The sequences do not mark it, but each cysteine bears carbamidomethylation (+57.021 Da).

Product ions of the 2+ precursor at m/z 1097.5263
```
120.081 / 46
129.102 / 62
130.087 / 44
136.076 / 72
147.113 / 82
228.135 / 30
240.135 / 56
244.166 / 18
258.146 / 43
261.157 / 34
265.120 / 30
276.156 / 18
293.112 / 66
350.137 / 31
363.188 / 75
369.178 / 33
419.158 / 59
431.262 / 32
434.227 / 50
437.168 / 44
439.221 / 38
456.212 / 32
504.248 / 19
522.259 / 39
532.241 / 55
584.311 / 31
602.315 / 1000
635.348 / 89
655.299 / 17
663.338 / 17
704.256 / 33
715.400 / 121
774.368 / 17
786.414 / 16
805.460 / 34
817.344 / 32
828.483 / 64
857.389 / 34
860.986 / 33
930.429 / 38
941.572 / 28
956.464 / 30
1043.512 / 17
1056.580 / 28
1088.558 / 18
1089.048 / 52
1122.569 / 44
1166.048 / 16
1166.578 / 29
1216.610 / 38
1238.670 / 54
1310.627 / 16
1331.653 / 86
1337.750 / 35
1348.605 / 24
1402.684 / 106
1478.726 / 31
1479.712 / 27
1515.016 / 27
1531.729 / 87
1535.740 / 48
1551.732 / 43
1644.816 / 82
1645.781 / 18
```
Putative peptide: YEGSILEADCDILIPAASEK
Confidence: very likely
Chemical formula: C95H152N22O35S
Calculated monoisotopic mass: 2193.0511 Da
Precursor mass error: -6.0 ppm
Explained intensity: 69%
Bonds covered: 17 of 19
Source protein: Glutamate dehydrogenase 1, mitochondrial (GLUD1, P00367)
Residues: 367-386
Neutral mass: 2193.038 Da
Peak annotations: 129.102 -> y1-18, 130.087 -> y1-17, 136.076 -> imm(Y), 147.113 -> y1, 240.135 -> PAA internal, 258.146 -> y2-18, 265.120 -> a2, 276.156 -> y2, 293.112 -> b2, 350.137 -> b3, 363.188 -> y3, 419.158 -> b4-18, 434.227 -> y4, 437.168 -> b4, 456.212 -> PAASE internal, 532.241 -> b5-18, 584.311 -> y6-18, 602.315 -> y6, 663.338 -> b6, 715.400 -> y7, 774.368 -> b7-18, 828.483 -> y8, 941.572 -> y9, 1056.580 -> y10, 1216.610 -> y11, 1331.653 -> y12, 1402.684 -> y13, 1531.729 -> y14, 1644.816 -> y15

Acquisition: The sample comes from Homo sapiens. The sample: method: Q Exactive, LC-MS/MS. Fragmentation mode: HCD.